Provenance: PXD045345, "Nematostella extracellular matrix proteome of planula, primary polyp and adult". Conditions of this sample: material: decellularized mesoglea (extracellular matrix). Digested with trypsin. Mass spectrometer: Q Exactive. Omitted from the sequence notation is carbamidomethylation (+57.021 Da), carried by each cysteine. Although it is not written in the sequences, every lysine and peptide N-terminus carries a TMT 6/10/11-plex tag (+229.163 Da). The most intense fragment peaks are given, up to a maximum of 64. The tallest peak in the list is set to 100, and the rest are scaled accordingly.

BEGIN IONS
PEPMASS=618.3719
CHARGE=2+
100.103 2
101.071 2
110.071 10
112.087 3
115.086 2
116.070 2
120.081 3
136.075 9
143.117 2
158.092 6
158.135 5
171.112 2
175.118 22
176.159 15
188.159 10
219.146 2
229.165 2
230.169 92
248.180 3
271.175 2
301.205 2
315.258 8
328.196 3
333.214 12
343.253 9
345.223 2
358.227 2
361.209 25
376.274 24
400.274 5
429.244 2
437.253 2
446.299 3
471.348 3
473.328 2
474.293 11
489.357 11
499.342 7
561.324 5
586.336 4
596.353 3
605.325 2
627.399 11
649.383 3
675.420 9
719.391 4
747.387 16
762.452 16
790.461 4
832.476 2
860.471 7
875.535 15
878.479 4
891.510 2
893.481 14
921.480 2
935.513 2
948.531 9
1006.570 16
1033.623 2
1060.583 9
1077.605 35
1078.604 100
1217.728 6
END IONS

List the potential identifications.
MLSGEIK
Confidence in the match: 0.95

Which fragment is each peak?
230.17: tag ion
333.21: a(1)
361.21: b(1)
376.27: y(1)
446.30: a(2)
471.35: y(2)-H2O
474.29: b(2)
489.36: y(2)
561.32: b(3)
675.42: y(4)
719.39: a(5)
747.39: b(5)
762.45: y(5)
832.48: a(6)
860.47: b(6)
875.54: y(6)